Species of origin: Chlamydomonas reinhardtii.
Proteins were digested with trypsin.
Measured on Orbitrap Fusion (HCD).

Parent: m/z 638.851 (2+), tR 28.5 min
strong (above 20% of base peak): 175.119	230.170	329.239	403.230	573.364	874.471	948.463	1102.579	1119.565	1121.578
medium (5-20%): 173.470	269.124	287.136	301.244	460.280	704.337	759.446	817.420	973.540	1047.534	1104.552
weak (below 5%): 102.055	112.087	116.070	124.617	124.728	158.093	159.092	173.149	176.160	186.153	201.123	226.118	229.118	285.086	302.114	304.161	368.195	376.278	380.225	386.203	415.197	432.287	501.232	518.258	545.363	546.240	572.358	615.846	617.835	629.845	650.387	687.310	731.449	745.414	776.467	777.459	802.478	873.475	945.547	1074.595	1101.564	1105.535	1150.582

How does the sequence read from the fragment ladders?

At charge 2+, a precursor m/z of 638.851 gives a neutral mass of 1275.687 Da.

y series (read from the C-terminus; start 19.018, water plus a proton):
y1 175.119: +156.101 = R
y2 304.161: +129.042 = E
y3 403.230: +99.069 = V
y4 518.258: +115.028 = D
y5 704.337: +186.079 = W
y6 817.420: +113.083 = L/I
y7 948.463: +131.043 = M
Gap from the last y ion to MH+: 328.23 = V with the terminal +229.16

b ions in order from the N-terminus, measured from a proton (1.007):
b1 329.239: +328.232 = V with the terminal +229.16
b2 460.280: +131.041 = M
b3 573.364: +113.084 = L/I
b4 759.446: +186.082 = W
b5 874.471: +115.025 = D
b6 973.540: +99.069 = V
b7 1102.579: +129.039 = E
Remainder from the last b ion to MH+ minus water: 156.11 = R

The match is the peptide [+229.1629]-VMLWDVER. Its calculated mass is 1275.685 Da. The mass differences alone cannot distinguish L from I.

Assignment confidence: secure
Assigned peaks:
ion	m/z
imm E	102.055
imm R-NH3	112.087
y1-NH3+	158.093
imm W	159.092
y1+	175.119
internal-VE-CO	201.123
internal-VE	229.118
tag ion	230.170
y2-NH3+	287.136
a1+	301.244
internal-WD	302.114
y2+	304.161
b1+	329.239
y3-NH3+	386.203
y3+	403.230
internal-LWD	415.197
a2+	432.287
b2+	460.280
y4-NH3+	501.232
y4+	518.258
a3+	545.363
internal-MLWD	546.240
b3+	573.364
prec-H2O++	629.845
y5-NH3+	687.310
y5+	704.337
a4+	731.449
b4+	759.446
y6+	817.420
b5+	874.471
a6+	945.547
y7+	948.463
b6+	973.540
b7+	1102.579